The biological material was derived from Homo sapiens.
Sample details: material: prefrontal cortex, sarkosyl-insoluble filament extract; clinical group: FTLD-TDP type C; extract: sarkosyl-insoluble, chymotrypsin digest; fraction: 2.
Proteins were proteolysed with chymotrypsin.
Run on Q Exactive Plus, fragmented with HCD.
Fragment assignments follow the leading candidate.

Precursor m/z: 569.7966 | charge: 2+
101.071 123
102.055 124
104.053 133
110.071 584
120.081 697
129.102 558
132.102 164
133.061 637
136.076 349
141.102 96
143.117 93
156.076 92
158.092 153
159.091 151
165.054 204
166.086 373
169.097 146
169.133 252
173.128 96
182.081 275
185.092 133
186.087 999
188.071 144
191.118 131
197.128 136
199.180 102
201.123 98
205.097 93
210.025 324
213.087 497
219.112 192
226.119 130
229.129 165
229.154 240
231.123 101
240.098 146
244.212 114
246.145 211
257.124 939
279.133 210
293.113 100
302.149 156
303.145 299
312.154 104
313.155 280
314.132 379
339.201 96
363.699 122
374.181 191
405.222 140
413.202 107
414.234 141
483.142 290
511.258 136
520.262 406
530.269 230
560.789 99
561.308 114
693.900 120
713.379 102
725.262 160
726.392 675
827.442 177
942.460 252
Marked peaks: 120.081 = imm(F), 726.392 = y7, 110.071 = imm(H), 520.262 = y10^2, 314.132 = internal-PDT, 166.086 = y1, 303.145 = y2, 942.460 = y9, 169.133 = a2, 530.269 = y5, 374.181 = y3, 827.442 = y8, 405.222 = y8-H2O^2, 197.128 = b2, 511.258 = y10-H2O^2, 363.699 = y7^2, 413.202 = b4, 312.154 = b3, 560.789 = precursor-H2O^2
Top hit: VPDTPVGVAHF (0.99)
Theoretical neutral mass: 1137.5819 Da
Error: -2.8 ppm
Intensity explained: 35%
Protein: IQ motif and SEC7 domain-containing protein 1 (IQSEC1, Q6DN90)
Residues: 552-562
Residues the ladder does not order: P5-V6, G7-V8